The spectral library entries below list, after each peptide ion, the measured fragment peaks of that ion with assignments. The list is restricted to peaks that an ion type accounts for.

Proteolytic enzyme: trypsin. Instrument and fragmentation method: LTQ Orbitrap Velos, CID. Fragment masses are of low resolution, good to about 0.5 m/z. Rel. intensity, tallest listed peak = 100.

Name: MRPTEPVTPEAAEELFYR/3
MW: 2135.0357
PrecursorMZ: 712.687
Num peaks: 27
338.27 9 y2
456.86 15 b8^2
485.31 18 y3
598.35 10 y4
605.46 18 b11^2
613.00 100 y10^2
615.40 12 b5
641.04 21 b12^2
663.27 21 y11^2 or y17-18^3
694.45 25 b6-18
695.45 29 b6-17
696.47 10 b6-17 isotope
727.43 9 y5
770.17 21 b14^2
826.66 40 b15^2
856.45 38 y6
857.43 16 y6 isotope
894.54 9 b8-18
900.22 34 b16^2
912.33 63 b8
913.49 23 b8 isotope
927.61 15 y7
928.62 6 y7 isotope
981.82 13 b17^2
998.61 7 y8
1224.68 12 y10
1225.66 7 y10 isotope
Probability correct: 99%

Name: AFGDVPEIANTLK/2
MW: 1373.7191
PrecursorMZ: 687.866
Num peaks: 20
219.15 1 b2
343.20 2 y3-18
391.16 5 b4
443.35 4 y8^2
462.23 10 a5
472.23 4 b5-18
475.34 3 y4
490.22 29 b5
491.23 3 b5 isotope
546.35 4 y5
788.51 3 y7
829.51 3 b8
885.57 100 y8
886.56 24 y8 isotope
900.44 2 b9
901.47 1 b9 isotope
984.64 7 y9
985.68 2 y9 isotope
1156.69 9 y11
1157.63 2 y11 isotope
Probability correct: 99%

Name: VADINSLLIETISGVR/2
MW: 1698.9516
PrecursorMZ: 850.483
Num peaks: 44
331.16 19 y3
418.25 35 y4
531.36 21 y5
600.43 10 b6
632.47 39 y6
633.44 11 y6 isotope
695.41 14 b7-18
696.38 18 b7-17
713.38 22 b7
714.34 6 b7 isotope
743.39 7 y7-18
761.47 100 y7
762.49 28 y7 isotope
808.59 9 b8-18
809.55 18 b8-17
810.73 12 b8-17 isotope
826.52 28 b8
841.75 14 p-18^2
874.54 90 y8
875.55 24 y8 isotope
921.61 16 b9-18
922.59 17 b9-17
923.57 5 b9-17 isotope
939.66 36 b9
940.72 14 b9 isotope
987.65 90 y9
988.61 33 y9 isotope
1068.54 18 b10
1100.84 25 y10
1101.79 12 y10 isotope
1151.70 9 b11-18
1169.72 11 b11
1187.83 24 y11
1188.87 8 y11 isotope
1264.81 17 b12-18
1265.90 12 b12-18 isotope
1301.89 33 y12
1302.91 15 y12 isotope
1351.87 11 b13-18
1352.84 14 b13-17
1369.78 34 b13
1370.72 18 b13 isotope
1525.94 15 b15
1526.86 14 b15 isotope
Probability correct: 99%